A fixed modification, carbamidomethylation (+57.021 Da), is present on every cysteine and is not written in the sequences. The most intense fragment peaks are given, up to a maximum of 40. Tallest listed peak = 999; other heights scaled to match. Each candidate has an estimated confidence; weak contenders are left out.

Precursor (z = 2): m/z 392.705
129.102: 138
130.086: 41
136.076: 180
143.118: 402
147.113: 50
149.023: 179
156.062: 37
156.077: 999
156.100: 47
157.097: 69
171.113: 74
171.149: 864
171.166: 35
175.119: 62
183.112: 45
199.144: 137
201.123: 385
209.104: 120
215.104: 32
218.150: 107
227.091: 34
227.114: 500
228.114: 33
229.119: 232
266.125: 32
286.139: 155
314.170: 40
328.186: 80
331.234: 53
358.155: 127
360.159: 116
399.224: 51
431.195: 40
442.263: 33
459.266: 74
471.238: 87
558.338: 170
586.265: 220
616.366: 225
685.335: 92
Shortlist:
  VVDLMAH (99%)
Modified residues: none; Formula: C34H57N9O10S; Intensity explained: 64%; Bonds covered: 6 of 6; Species: Homo sapiens
Fragment ions:
156.077  y1
171.149  a2
199.144  b2
201.123  int DL-CO
209.104  y2-H2O
215.104  int VD
227.114  y2
229.119  int DL
314.170  b3
328.186  int VDL
358.155  y3
360.159  int DLM
431.195  int DLMA
471.238  y4
586.265  y5
685.335  y6

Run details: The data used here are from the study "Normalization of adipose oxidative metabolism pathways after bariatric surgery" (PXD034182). The sample was sourced from Homo sapiens. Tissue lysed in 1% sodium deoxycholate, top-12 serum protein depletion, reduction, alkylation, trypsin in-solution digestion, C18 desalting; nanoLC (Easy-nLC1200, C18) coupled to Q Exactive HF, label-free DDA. Recorded for this sample: material: subcutaneous abdominal adipose tissue; clinical group: morbid obesity; time: baseline (at surgery). Enzyme used for proteolysis: trypsin. Mass spectrometer: Q Exactive HF. Fragmentation method: HCD.